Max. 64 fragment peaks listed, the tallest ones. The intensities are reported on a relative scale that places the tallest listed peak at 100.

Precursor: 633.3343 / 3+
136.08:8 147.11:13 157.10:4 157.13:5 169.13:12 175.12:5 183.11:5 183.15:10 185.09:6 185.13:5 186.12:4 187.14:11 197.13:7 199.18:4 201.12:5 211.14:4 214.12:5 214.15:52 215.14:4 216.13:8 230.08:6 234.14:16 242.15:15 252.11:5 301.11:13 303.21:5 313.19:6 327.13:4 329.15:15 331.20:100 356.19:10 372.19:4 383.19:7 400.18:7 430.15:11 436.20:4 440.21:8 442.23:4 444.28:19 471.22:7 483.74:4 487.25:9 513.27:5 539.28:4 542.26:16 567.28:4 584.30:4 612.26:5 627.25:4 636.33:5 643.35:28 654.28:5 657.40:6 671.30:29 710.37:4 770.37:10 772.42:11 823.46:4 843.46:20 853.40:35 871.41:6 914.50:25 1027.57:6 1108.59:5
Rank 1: [Carbamidomethyl]-AINGEEVTLAADNVLPSK
Confidence: more likely than not, 70%
Other possibilities: something else - less likely, 30%
Precursor neutral mass: 1896.981 Da
Fragment assignments:
136.08:8(none) 147.11:13(y1) 157.10:4(y3-H2O^2+) 157.13:5(int. LA-CO) 169.13:12(none) 175.12:5(none) 183.11:5(int. VT-H2O) 183.15:10(int. LP-CO) 185.09:6(int. PS) 185.13:5(int. LA) 186.12:4(int. NV-CO) 187.14:11(int. TL-CO) 197.13:7(int. TL-H2O) 199.18:4(none) 201.12:5(int. VT) 211.14:4(int. LP) 214.12:5(int. NV) 214.15:52(a2) 215.14:4(int. TL) 216.13:8(y2-H2O) 230.08:6(int. DN) 234.14:16(y2) 242.15:15(b2) 252.11:5(none) 301.11:13(int. NGE) 303.21:5(none) 313.19:6(y3-H2O) 327.13:4(none) 329.15:15(int. DNV) 331.20:100(y3) 356.19:10(b3) 372.19:4(none) 383.19:7(none) 400.18:7(int. ADNV) 430.15:11(int. NGEE) 436.20:4(none) 440.21:8(none) 442.23:4(int. DNVL) 444.28:19(y4) 471.22:7(none) 483.74:4(none) 487.25:9(none) 513.27:5(none) 539.28:4(none) 542.26:16(b5) 567.28:4(none) 584.30:4(none) 612.26:5(none) 627.25:4(none) 636.33:5(none) 643.35:28(none) 654.28:5(b6-NH3) 657.40:6(y6) 671.30:29(b6) 710.37:4(none) 770.37:10(b7) 772.42:11(y7) 823.46:4(none) 843.46:20(y8) 853.40:35(b8-H2O) 871.41:6(b8) 914.50:25(y9) 1027.57:6(y10) 1108.59:5(none)

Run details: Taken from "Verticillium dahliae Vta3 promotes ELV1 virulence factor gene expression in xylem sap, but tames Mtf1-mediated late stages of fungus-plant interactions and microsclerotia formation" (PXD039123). The sample material stems from Verticillium dahliae JR2. Experimental condition: strain: JR2; material: mycelium; medium: potato dextrose medium; time: 5 days growth; extract: GFP-Trap pull-down eluate. Enzyme used for proteolysis: trypsin. Data acquired on Q Exactive HF. Peaks come from MaxQuant's processed lists, in which most multiply charged fragments are given as 1+.